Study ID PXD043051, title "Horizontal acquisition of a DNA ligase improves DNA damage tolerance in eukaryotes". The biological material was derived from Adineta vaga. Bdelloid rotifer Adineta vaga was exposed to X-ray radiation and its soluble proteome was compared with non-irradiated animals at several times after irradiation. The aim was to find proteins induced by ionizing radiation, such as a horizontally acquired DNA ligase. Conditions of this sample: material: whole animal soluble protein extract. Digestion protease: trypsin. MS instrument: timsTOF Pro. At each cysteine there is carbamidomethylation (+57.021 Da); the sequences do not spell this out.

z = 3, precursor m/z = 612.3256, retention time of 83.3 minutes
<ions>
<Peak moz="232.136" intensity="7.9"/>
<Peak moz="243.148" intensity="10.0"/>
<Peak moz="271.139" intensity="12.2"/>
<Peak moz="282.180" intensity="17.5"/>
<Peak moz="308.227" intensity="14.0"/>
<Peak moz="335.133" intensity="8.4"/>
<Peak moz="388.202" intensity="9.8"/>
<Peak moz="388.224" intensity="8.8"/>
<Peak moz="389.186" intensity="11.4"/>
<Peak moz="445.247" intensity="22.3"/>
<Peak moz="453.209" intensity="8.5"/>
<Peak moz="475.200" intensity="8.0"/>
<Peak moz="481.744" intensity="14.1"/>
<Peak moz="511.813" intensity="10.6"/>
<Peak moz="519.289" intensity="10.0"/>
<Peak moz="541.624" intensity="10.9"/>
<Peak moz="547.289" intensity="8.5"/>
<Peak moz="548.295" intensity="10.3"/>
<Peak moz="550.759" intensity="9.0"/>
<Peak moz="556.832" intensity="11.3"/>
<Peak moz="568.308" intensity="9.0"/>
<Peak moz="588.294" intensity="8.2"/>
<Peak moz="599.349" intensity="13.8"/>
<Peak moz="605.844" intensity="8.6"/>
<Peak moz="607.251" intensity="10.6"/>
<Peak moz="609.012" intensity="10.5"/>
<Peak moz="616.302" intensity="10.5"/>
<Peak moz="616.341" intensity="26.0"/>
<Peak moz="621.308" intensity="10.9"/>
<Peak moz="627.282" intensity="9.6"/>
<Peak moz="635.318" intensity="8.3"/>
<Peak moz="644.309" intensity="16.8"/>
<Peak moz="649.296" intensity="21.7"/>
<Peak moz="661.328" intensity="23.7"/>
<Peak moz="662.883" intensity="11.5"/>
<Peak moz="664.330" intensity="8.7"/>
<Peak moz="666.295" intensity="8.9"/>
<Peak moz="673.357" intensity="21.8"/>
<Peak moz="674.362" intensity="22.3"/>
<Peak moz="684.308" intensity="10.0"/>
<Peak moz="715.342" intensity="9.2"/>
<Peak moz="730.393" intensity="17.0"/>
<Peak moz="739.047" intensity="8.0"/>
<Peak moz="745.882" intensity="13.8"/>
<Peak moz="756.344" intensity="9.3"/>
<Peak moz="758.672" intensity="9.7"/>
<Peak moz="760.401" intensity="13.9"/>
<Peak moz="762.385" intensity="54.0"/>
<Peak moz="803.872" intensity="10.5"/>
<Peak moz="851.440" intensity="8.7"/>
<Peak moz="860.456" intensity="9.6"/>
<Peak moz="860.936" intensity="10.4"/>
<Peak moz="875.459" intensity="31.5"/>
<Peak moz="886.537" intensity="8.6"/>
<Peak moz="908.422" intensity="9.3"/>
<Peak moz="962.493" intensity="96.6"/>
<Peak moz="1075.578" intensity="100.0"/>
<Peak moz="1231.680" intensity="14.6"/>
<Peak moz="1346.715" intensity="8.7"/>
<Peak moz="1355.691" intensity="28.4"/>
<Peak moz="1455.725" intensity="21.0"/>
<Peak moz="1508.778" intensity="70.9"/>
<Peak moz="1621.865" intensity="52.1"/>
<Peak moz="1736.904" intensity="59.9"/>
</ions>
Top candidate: VNLYNGVLSLLDHSYK (almost certain, 99%)
Formula: C84H131N21O25 | Calculated monoisotopic mass: 1833.9625 Da | Error: -4.1 ppm | Matched intensity: 51% | Bond coverage: 10 of 15 | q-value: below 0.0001 | Precursor neutral mass: 1833.955 Da
Identified fragments: y(5)+ = 649.296 | y(6)+ = 762.385 | y(7)+ = 875.459 | y(8)+ = 962.493 | y(8)++ = 481.744 | y(9)+ = 1075.578 | y(11)+ = 1231.680 | y(11)++ = 616.341 | y(12)++ = 673.357 | y(13)+ = 1508.778 | y(14)+ = 1621.865 | b(6)+ = 661.328 | b(7)+ = 760.401 | y(13)-H2O++ = 745.882 | b(6)-NH3+ = 644.309 | internal-NGV = 271.139 | internal-YNG = 335.133 | internal-LDHS = 453.209